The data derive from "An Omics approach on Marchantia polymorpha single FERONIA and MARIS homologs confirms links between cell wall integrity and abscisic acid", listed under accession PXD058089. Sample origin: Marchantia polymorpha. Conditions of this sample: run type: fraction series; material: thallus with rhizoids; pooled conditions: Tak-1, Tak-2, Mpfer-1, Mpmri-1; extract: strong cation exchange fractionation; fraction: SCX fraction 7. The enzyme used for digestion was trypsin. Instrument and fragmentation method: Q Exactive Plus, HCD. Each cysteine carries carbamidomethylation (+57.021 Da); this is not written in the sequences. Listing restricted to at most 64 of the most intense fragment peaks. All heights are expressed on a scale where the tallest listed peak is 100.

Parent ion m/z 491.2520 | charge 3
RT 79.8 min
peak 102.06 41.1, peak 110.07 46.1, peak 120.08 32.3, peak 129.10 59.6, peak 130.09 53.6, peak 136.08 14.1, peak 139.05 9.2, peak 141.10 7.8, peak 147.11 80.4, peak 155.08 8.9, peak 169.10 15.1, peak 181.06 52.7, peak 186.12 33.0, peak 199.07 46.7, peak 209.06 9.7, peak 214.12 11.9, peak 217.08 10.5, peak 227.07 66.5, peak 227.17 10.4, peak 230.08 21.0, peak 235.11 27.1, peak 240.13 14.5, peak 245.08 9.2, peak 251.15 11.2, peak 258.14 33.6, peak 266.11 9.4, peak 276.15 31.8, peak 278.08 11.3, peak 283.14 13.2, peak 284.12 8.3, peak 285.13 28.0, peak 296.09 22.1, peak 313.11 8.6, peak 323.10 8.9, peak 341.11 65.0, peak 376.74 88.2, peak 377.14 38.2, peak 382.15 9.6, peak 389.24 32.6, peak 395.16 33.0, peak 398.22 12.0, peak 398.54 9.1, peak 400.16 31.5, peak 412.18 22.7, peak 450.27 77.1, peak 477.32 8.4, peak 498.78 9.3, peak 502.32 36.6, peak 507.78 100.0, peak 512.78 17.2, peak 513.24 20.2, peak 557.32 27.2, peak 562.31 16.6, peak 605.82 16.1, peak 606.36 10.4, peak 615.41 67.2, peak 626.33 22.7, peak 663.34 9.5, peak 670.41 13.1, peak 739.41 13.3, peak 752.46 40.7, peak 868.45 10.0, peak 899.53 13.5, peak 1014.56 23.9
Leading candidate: EDNVDFHLLLEK (very high)
PTMs: none
Molecular formula: C66H102N16O22
Share of listed intensity explained: 71%
Backbone bonds with an ion: 10 of 11
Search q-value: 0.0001
Protein: Uncharacterized protein (AXG93_2931s1250, A0A176VX81)
Neutral mass: 1470.734 Da
Order not fixed by the main ion series: E1-D2
Peak assignments: 102.06 -> a1, 110.07 -> imm H, 120.08 -> imm F, 129.10 -> y1-H2O, 130.09 -> y1-NH3, 147.11 -> y1, 186.12 -> int NV-CO, 214.12 -> int NV, 217.08 -> a2, 227.07 -> b2-H2O, 227.17 -> int LL, 230.08 -> int DN, 245.08 -> b2, 251.15 -> int HL, 258.14 -> y2-H2O, 276.15 -> y2, 285.13 -> int FH, 341.11 -> b3-H2O, 376.74 -> y6(2+), 389.24 -> y3, 398.22 -> int FHL, 400.16 -> int DFH, 450.27 -> y7(2+), 477.32 -> int HLLL, 498.78 -> y8-H2O(2+), 502.32 -> y4, 507.78 -> y8(2+), 513.24 -> int DFHL, 557.32 -> y9(2+), 605.82 -> y10-NH3(2+), 615.41 -> y5, 752.46 -> y6, 899.53 -> y7, 1014.56 -> y8